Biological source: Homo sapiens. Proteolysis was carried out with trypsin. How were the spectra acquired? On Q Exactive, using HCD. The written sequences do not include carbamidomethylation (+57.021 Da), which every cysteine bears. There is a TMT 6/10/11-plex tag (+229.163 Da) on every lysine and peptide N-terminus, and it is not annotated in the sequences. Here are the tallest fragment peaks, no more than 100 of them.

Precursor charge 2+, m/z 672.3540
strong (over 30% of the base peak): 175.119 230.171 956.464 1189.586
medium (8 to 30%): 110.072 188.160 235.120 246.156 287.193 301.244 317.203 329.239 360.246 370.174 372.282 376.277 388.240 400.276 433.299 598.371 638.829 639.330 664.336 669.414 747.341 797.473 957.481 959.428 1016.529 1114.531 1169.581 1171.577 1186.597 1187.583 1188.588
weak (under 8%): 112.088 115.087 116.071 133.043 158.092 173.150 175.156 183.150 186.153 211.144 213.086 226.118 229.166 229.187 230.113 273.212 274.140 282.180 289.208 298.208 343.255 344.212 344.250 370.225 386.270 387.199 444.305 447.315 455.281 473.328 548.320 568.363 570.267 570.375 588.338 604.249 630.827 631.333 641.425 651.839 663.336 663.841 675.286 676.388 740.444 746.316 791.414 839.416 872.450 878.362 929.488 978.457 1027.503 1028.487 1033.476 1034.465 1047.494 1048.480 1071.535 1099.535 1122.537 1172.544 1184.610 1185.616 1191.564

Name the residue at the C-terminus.
Arginine, symbol R.

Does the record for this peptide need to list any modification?
None to report.

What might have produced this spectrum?
SAPLAAGCPDR
Match confidence: 99%

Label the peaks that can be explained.
175.119 = y1 | 387.199 = y3 | 604.249 = y5 | 675.286 = y6 | 746.316 = y7 | 956.464 = y9 | 1027.503 = y10 | 317.203 = b1 | 388.240 = b2 | 598.371 = b4 | 669.414 = b5 | 740.444 = b6 | 797.473 = b7 | 1169.581 = b10 | 158.092 = y1-NH3 | 370.174 = y3-NH3 | 370.225 = b2-H2O | 289.208 = a1 | 360.246 = a2 | 663.841 = precursor-NH3++ | 282.180 = APL internal | 570.267 = PLAAGC internal | 112.088 = imm. R-NH3 | 133.043 = imm. C(cam) | 230.171 = whole tag

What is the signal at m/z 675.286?
The signal at m/z 675.286 is annotated y6: the last 6 residues (AGCPDR), charge 1+.

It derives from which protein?
Serine protease HTRA1 (HTRA1, Q92743), residues 30 to 40.

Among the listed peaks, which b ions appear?
b1, b2, b4, b5, b6, b7 and b10.

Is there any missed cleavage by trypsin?
It has none.